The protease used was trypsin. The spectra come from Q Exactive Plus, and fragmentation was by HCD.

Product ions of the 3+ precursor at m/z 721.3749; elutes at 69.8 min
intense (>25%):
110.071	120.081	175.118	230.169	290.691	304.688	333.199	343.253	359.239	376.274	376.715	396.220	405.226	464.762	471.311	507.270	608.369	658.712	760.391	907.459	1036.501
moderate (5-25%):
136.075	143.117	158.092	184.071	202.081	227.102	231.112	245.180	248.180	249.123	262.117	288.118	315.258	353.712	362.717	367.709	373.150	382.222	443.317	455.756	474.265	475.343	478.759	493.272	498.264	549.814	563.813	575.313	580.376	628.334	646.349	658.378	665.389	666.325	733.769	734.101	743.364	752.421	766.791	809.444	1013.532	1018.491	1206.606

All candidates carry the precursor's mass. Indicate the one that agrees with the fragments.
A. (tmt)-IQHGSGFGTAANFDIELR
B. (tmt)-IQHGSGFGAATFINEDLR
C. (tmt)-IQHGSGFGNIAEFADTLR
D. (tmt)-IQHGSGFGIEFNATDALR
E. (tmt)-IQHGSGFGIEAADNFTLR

Pick D, (tmt)-IQHGSGFGIEFNATDALR.

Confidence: very high
Fragment annotation: 110.071 is immonium H, 120.081 is immonium F, 158.092 is y1-NH3, 175.118 is y1, 184.071 is int GSG-H2O, 202.081 is int GSG, 230.169 is cleaved tag, 262.117 is int FN, 288.118 is int ATD, 304.688 is b3++, 315.258 is a1, 333.199 is b4++, 343.253 is b1, 359.239 is y3, 367.709 is b5-H2O++, 376.715 is b5++, 396.220 is b6-H2O++, 405.226 is b6++, 443.317 is a2, 471.311 is b2, 474.265 is y4, 478.759 is b7++, 498.264 is b8-H2O++, 507.270 is b8++, 563.813 is b9++, 575.313 is y5, 580.376 is a3, 608.369 is b3, 628.334 is b10++, 646.349 is y6, 665.389 is b4, 743.364 is y7-NH3, 752.421 is b5, 760.391 is y7, 809.444 is b6, 907.459 is y8, 1013.532 is b8, 1018.491 is y9-H2O, 1036.501 is y9, 1206.606 is y11